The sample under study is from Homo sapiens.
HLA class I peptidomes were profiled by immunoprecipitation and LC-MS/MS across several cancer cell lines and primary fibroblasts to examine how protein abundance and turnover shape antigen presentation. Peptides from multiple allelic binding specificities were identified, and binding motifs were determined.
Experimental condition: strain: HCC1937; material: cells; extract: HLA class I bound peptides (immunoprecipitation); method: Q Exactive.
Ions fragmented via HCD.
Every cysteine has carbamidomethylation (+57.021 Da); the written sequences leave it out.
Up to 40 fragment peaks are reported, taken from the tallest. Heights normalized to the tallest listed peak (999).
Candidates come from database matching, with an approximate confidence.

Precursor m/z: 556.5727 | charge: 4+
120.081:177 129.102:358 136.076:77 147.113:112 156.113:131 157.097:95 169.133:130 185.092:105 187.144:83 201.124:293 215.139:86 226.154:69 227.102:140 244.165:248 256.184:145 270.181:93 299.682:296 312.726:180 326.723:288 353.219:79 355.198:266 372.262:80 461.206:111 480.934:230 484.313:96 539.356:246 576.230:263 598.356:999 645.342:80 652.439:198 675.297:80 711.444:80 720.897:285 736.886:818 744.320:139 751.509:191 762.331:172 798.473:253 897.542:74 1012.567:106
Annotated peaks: 120.08 -> immonium F, 129.10 -> y1-H2O+, 147.11 -> y1+, 157.10 -> int PS-CO, 185.09 -> int PS, 187.14 -> int TL-CO, 201.12 -> int SI, 215.14 -> int TL, 226.15 -> y2-H2O+, 227.10 -> int PE, 244.17 -> y2+, 299.68 -> y5++, 326.72 -> b6++, 355.20 -> int PEK, 372.26 -> y3+, 461.21 -> int PSFE, 576.23 -> int PSFED, 598.36 -> y5+, 652.44 -> b6+, 675.30 -> int PSFEDV, 711.44 -> y6+, 736.89 -> y13++, 751.51 -> b7+, 798.47 -> y7+, 897.54 -> y8+, 1012.57 -> y9+
Leading candidate: VKTLLPVPSFEDVSIPEKPK (prob. 95%)
Modifications: none
Monoisotopic mass: 2222.2562 Da
Error: +2.5 ppm
Explained intensity: 74%
Bond coverage: 10 of 19
Taxon: Homo sapiens
Order not shown by the fragments: V1-P6, P8-E11, P16-E17